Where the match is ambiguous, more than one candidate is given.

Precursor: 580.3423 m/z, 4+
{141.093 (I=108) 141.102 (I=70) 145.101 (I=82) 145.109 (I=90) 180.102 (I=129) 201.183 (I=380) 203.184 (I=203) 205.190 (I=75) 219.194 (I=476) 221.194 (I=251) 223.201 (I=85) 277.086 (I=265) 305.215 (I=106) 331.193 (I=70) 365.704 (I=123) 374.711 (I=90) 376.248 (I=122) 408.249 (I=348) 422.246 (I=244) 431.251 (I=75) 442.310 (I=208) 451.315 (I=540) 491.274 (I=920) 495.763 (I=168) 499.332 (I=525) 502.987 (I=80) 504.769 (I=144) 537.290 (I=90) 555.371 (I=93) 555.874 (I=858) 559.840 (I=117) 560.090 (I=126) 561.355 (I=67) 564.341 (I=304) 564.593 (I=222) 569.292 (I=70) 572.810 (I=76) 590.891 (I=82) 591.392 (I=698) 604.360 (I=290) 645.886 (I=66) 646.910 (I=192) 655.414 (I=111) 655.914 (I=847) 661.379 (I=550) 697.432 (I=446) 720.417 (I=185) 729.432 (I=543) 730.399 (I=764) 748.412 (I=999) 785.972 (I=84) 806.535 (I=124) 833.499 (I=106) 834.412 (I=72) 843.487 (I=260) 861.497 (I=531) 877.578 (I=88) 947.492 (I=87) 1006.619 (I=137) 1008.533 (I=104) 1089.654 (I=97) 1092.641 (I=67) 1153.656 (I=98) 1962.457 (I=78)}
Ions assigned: 451.315 [y1 +K[+304.2054]] | 442.310 [y2++ +K[+304.2054]] | 499.332 [y3++ +N] | 555.874 [y4++ +L] | 591.392 [y5++ +A] | 655.914 [y6++ +E] | 729.432 [y7++ +M[+15.9949]] | 785.972 [y8++ +L] | 376.248 [b1 +[+304.2054]-A] | 491.274 [b2 +D] | 604.360 [b3 +L] | 661.379 [b4 +G] | 748.412 [b5 +S] | 861.497 [b6 +L] | 1008.533 [b7 +M[+15.9949]] | 646.910 [y6-H2O++] | 697.432 [y7-CH4SO++] | 730.399 [b5-H2O] | 843.487 [b6-H2O] | 720.417 [a5] | 833.499 [a6] | 564.341 [prec-CH4SO++++] | 277.086 [internal M[+15.9949]E] | 305.215 [whole tag] | 564.593 [prec-CH4SO++++ M+1]
Best match: [+304.2054]-ADLGSLM[+15.9949]EALNK[+304.2054]K[+304.2054], 0.99
Modified residues: an iTRAQ 8-plex tag on the N-terminus, oxidation on M7, an iTRAQ 8-plex tag on K12 and an iTRAQ 8-plex tag on K13 | Formula: C80[13C]21H176N25[15N]3O30S | Precursor mass error: -1.8 ppm | Explained intensity: 68% | Backbone bonds with an ion: 12 of 12 | Order not fixed by the main ion series: none

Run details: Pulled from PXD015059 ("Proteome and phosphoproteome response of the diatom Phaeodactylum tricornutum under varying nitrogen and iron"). Sample origin: Phaeodactylum tricornutum. The sample: material: cells; fraction: fraction 3. Spectra from LTQ Orbitrap Velos.